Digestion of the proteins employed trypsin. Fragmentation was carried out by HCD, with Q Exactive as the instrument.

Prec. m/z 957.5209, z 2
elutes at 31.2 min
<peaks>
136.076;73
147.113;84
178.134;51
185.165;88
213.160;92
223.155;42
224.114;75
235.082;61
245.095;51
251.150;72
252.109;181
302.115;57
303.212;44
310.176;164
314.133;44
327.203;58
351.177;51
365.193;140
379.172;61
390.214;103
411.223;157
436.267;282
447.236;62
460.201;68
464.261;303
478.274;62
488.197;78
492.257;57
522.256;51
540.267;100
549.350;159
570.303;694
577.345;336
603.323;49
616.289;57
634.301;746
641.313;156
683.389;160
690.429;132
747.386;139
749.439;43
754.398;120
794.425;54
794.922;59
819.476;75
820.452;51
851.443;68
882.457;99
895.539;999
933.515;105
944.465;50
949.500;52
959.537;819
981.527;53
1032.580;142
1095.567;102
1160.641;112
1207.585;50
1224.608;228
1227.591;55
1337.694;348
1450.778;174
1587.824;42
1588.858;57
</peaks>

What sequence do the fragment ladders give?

Precursor m/z 957.5209 at 2+ works out to 1913.027 Da neutral mass.

From the C-terminus, the y series, with water plus one proton (19.018) as its origin:
y1 147.113: +128.095 = K
y2 310.176: +163.063 = Y
y3 411.223: +101.047 = T
y4 540.267: +129.044 = E
y5 641.313: +101.046 = T
y6 754.398: +113.085 = L/I
y7 882.457: +128.059 = Q
y8 981.527: +99.070 = V
y9 1095.567: +114.040 = N
y10 1224.608: +129.041 = E
y11 1337.694: +113.086 = L/I
y12 1450.778: +113.084 = L/I
y13 1587.824: +137.046 = H
From: last y ion; to: whole peptide (MH+); difference: 326.21 = residues not identified by this step

b series, N-terminal end first, starting from the mass of a proton (1.007):
b2 213.160: +212.153 = a gap that could be L/I + V
b3 327.203: +114.043 = N
b4 464.261: +137.058 = H
b5 577.345: +113.084 = L/I
b6 690.429: +113.084 = L/I
b7 819.476: +129.047 = E
b8 933.515: +114.039 = N
b9 1032.580: +99.065 = V
b10 1160.641: +128.061 = Q

The steps fix [gap 212.153]NHLLENVQLTETYK, where a mass stands for residues that they leave open. L = Leu or Ile.

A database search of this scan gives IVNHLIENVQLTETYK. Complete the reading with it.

212.153: IV, 212.152 by calculation
Its calculated mass is 1913.026 Da, and the precursor gives 1913.027.

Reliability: 99%
Assigned peaks: 136.076 [immonium Y], 147.113 [y1], 185.165 [a2], 213.160 [b2], 310.176 [y2], 327.203 [b3], 351.177 [VNH internal], 365.193 [NHL internal], 411.223 [y3], 436.267 [a4], 447.236 [b4-NH3], 464.261 [b4], 478.274 [NHLI internal], 522.256 [y4-H2O], 540.267 [y4], 549.350 [a5], 577.345 [b5], 641.313 [y5], 690.429 [b6], 754.398 [y6], 794.425 [y13++], 794.922 [y13++ isotope], 819.476 [b7], 851.443 [y14++], 882.457 [y7], 933.515 [b8], 981.527 [y8], 1032.580 [b9], 1095.567 [y9], 1160.641 [b10], 1207.585 [y10-NH3], 1224.608 [y10], 1337.694 [y11], 1450.778 [y12], 1587.824 [y13]